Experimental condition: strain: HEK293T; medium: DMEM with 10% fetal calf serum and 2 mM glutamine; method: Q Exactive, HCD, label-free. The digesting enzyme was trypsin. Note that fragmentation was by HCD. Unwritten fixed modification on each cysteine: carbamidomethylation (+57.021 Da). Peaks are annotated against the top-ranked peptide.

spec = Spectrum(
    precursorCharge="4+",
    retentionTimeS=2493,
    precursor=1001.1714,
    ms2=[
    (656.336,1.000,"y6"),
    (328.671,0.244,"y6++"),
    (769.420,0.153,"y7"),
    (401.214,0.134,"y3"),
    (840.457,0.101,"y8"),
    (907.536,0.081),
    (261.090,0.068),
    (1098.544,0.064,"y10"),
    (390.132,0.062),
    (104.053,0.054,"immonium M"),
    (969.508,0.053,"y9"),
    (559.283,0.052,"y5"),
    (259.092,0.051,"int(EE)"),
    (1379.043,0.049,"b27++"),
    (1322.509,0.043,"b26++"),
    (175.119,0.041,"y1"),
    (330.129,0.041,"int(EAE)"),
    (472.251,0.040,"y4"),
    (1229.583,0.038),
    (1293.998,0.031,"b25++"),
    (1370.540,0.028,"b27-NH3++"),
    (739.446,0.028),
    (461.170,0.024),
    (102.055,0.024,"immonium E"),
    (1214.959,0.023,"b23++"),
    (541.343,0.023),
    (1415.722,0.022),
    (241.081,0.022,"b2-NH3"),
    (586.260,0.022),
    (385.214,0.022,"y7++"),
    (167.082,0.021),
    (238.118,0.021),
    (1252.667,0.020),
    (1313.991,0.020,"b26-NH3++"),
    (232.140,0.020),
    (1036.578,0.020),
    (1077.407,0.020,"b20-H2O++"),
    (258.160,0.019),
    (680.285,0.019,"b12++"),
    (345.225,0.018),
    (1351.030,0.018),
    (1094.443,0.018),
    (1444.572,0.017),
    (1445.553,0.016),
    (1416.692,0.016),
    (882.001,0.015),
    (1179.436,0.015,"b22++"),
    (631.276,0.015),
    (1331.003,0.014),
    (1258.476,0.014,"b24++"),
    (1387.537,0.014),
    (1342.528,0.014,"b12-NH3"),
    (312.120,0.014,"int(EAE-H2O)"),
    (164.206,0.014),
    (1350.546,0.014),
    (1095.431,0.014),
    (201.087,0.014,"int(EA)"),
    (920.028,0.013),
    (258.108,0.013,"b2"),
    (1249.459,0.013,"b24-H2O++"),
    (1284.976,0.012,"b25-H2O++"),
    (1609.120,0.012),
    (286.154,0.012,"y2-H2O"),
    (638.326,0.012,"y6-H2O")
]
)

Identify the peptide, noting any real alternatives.
1. QENQEAEREGGMSCSCSSGSGEASAGLM(ox)EEALPSAPER - 0.98

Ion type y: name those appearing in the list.
y1, y3, y4, y5, y6, y7, y8, y9 and y10.

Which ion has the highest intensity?
The annotation at m/z 656.336 is y6, which stands for the last 6 residues (PSAPER), charge 1+.

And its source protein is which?
Prolyl hydroxylase EGLN2 (EGLN2, Q96KS0), residues 139 to 176.

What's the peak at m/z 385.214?
Identity of m/z 385.214: y7++ - the last 7 residues (LPSAPER), charge 2+.